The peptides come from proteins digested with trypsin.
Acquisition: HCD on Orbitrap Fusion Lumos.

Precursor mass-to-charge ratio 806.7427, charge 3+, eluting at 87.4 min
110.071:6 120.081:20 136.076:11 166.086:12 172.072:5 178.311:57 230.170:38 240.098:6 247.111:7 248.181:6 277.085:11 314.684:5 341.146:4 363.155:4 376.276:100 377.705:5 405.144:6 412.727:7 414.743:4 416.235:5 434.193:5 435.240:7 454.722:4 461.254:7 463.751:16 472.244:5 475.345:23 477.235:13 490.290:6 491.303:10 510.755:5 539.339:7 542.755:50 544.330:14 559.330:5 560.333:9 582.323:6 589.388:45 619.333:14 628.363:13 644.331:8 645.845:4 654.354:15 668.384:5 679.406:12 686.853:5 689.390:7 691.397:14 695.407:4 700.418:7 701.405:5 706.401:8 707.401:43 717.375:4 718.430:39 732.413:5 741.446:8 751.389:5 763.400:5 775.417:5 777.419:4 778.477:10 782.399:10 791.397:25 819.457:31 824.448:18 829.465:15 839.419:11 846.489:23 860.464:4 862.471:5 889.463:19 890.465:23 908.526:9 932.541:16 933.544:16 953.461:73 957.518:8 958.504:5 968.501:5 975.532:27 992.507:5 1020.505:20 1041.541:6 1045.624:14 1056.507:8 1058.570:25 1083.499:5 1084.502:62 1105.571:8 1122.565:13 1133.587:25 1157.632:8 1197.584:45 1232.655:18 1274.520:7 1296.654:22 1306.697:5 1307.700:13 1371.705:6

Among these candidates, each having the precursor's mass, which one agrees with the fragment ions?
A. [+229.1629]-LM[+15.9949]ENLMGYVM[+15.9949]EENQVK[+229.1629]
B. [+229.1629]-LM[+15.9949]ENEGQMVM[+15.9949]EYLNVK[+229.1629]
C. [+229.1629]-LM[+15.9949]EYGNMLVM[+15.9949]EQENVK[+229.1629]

C, that is, [+229.1629]-LM[+15.9949]EYGNMLVM[+15.9949]EQENVK[+229.1629]. Tally of matched b and y ions: 9 for A, 6 for B and 15 for C.

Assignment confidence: 99%
Fragment ions:
- 136.076: Y immonium
- 230.170: tag ion
- 376.276: y1
- 405.144: int. M[+15.9949]EQ
- 414.743: y5-H2O²⁺
- 475.345: y2
- 490.290: b2
- 589.388: y3
- 619.333: b3
- 700.418: y4-H2O
- 701.405: y4-NH3
- 718.430: y4
- 775.417: b5-CH4SO
- 782.399: b4
- 829.465: y5-NH3
- 839.419: b5
- 846.489: y5
- 889.463: b6-CH4SO
- 953.461: b6
- 957.518: y6-H2O
- 958.504: y6-NH3
- 975.532: y6
- 1020.505: b7-CH4SO
- 1056.507: a7
- 1058.570: y7-CH4SO
- 1084.502: b7
- 1122.565: y7
- 1133.587: b8-CH4SO
- 1157.632: y8-CH4SO
- 1197.584: b8
- 1232.655: b9-CH4SO
- 1296.654: b9